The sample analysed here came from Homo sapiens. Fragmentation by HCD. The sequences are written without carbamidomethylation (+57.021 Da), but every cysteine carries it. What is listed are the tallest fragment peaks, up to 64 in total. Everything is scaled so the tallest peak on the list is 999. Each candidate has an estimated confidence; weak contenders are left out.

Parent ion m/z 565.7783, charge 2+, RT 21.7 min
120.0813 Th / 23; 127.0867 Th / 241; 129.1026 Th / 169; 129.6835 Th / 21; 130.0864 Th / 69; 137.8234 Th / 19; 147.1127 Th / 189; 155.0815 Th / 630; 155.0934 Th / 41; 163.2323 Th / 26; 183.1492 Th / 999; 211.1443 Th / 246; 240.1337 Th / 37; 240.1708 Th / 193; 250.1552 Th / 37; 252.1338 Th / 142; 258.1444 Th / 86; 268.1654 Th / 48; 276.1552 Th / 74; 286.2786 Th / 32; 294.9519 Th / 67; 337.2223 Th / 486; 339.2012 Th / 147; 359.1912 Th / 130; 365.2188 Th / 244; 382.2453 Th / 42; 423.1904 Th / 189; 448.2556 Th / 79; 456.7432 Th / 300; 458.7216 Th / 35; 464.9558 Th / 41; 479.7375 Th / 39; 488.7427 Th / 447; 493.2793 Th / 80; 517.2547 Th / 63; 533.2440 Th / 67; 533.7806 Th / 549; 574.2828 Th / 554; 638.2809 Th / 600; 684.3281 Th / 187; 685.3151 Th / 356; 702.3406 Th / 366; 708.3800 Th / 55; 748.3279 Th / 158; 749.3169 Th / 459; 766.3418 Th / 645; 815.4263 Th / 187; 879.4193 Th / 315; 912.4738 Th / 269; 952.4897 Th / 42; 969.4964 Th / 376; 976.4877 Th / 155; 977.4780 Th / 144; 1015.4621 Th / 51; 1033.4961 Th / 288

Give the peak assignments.
147.1127 y1 +K, 276.1552 y2 +E, 423.1904 y3 +M[Oxidation], 638.2809 y5 +SQ, 766.3418 y6 +Q, 879.4193 y7 +I, 976.4877 y8 +P, 488.7427 y8^2+, 1033.4961 y9 +G, 517.2547 y9^2+, 155.0815 b2 +PG, 252.1338 b3 +P, 365.2188 b4 +I, 493.2793 b5 +Q, 129.1026 y1-H2O, 130.0864 y1-NH3, 258.1444 y2-H2O, 359.1912 y3-CH4SO, 533.2440 y4-H2O, 574.2828 y5-CH4SO, 702.3406 y6-CH4SO, 748.3279 y6-H2O, 749.3169 y6-NH3, 815.4263 y7-CH4SO, 912.4738 y8-CH4SO, 456.7432 y8-CH4SO^2+, 479.7375 y8-H2O^2+, 969.4964 y9-CH4SO, 127.0867 a2, 337.2223 a4, 533.7806 p-CH4SO^2+, 183.1492 internal PI-CO, 211.1443 internal PI, 268.1654 internal GPI, 339.2012 internal PIQ

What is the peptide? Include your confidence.
- PGPIQSQM[Oxidation]EK (almost certain)

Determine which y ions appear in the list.
y1, y2, y3, y5, y6, y7, y8 and y9.